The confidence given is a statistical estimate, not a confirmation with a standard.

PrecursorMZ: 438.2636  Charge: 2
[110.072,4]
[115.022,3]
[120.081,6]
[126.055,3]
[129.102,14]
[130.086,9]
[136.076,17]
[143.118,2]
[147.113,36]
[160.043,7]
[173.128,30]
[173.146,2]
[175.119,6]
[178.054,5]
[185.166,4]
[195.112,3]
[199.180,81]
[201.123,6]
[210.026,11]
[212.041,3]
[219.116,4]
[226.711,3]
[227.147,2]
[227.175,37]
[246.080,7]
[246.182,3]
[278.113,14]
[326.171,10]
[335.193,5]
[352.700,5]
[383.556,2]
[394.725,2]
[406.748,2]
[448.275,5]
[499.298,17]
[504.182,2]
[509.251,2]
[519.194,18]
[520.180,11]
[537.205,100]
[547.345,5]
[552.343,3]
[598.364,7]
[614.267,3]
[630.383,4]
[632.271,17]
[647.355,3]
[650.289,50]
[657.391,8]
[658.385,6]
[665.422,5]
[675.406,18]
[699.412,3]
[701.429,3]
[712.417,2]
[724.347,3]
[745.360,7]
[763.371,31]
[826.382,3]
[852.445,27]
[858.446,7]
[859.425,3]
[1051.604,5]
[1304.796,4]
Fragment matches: {"147.113": "y_1", "335.193": "y_3", "448.275": "y_4", "547.345": "y_5", "675.406": "y_6", "201.123": "b_2", "129.102": "y_1-H2O", "130.086": "y_1-NH3", "657.391": "y_6-H2O", "658.385": "y_6-NH3", "173.128": "a_2"}
Best match: SLQVITSK (50%); else SIQVLTSK (50%)
These differ only by I and L, which have the same mass.

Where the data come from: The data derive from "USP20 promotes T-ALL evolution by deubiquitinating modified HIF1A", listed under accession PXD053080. The specimen is from Homo sapiens. Sample details: material: cell lysate immunoprecipitate; genotype: USP20-Flag overexpression; treatment: anti-Flag (USP20-Flag) pull-down. Digestion was done with trypsin. Instrument used: Orbitrap Exploris 480. These are deconvoluted peaks, so an ion of higher charge, the precursor included, can appear at its 1+ m/z.